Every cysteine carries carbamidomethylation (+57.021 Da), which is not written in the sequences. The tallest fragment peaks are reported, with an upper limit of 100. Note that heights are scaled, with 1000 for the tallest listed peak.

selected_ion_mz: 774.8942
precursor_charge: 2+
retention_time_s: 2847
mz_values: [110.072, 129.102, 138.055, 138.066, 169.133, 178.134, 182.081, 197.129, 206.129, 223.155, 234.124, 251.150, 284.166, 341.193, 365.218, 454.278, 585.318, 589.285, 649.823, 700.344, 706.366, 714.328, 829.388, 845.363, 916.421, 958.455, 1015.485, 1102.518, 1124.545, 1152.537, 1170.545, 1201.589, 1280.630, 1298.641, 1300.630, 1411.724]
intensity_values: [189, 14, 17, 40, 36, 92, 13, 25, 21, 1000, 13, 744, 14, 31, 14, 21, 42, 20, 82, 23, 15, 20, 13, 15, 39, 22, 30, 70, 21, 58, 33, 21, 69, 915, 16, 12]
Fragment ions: 341.19 is y(3) | 454.28 is y(4) | 585.32 is y(5) | 700.34 is y(6) | 829.39 is y(7) | 916.42 is y(8) | 1015.49 is y(9) | 1298.64 is y(12) | 649.82 is y(12) 2+ | 1411.72 is y(13) | 706.37 is y(13) 2+ | 251.15 is b(2) | 129.10 is y(1)-H2O | 1280.63 is y(12)-H2O | 223.16 is a(2) | 110.07 is immonium H
Interpretation: HIP[Oxidation]VAVSEDMIGHK - 90%; HIPVAVSEDM[Oxidation]IGHK - 5%
Too few site-determining ions to place the modification firmly.
Modified residues: oxidation on P3 | Monoisotopic mass: 1547.7766 Da | Intensity explained: 85% | Bonds covered: 9 of 13 | From protein: Small ribosomal subunit protein uS19 (rpsS, A0A3G8M6Y3) | Protein positions: 57-70 | Precursor neutral mass: 1547.774 Da | Order taken from the database: P3-A5, G12-K14

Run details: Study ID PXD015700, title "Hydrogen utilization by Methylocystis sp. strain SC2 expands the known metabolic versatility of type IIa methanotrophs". Biological source: Methylocystis hydrogenophila. Recorded for this sample: strain: SC2; material: cells. Cleavage enzyme: trypsin. Tandem mass spectra were obtained on Q Exactive.